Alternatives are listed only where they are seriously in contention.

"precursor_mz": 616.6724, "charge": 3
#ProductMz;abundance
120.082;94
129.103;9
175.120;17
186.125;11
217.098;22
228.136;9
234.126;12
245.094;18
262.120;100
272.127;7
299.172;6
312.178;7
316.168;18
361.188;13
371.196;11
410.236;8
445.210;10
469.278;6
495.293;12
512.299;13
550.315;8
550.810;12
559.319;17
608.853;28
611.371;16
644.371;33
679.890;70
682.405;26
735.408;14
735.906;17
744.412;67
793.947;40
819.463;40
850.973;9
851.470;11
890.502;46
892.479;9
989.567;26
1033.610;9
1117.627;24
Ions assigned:
  175.12 y_1
  312.18 y_2
  512.30 y_4
  611.37 y_5
  682.41 y_6
  819.46 y_7
  410.24 y_7^2
  890.50 y_8
  989.57 y_9
  495.29 y_9^2
  1117.63 y_10
  559.32 y_10^2
  608.85 y_11^2
  644.37 y_12^2
  679.89 y_13^2
  744.41 y_14^2
  793.95 y_15^2
  850.97 y_16^2
  262.12 b_2
  361.19 b_3
  550.32 y_10-H2O^2
  550.81 y_10-NH3^2
  735.41 y_14-H2O^2
  735.91 y_14-NH3^2
  245.09 b_2-NH3
  234.13 a_2
  228.14 VQ internal
  272.13 EAA internal
  299.17 AVQ internal
  371.20 VEAA internal
  120.08 immonium F
  851.47 y_16^2 13C
First choice: FNVEAAVQVAHAVTVHR
Posterior probability: 0.99
Mods: none
Intensity explained: 90%
Source protein: Type I-E CRISPR-associated protein Cas7/Cse4/CasC (cas7e, A0A4P6HI18)
Order not fixed by the main ion series: T14-V15

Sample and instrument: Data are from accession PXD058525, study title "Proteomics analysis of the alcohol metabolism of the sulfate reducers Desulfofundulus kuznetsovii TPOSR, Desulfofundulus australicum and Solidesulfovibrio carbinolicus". Sample conditions: material: cells; genotype: wild type; treatment: electron donor: ethanol; dose: 20 mM; medium: sulfate basal medium with cobalt and vitamin B12; time: mid-exponential phase. The digestion used trypsin. The spectra come from Orbitrap Exploris 480, and fragmentation was by HCD.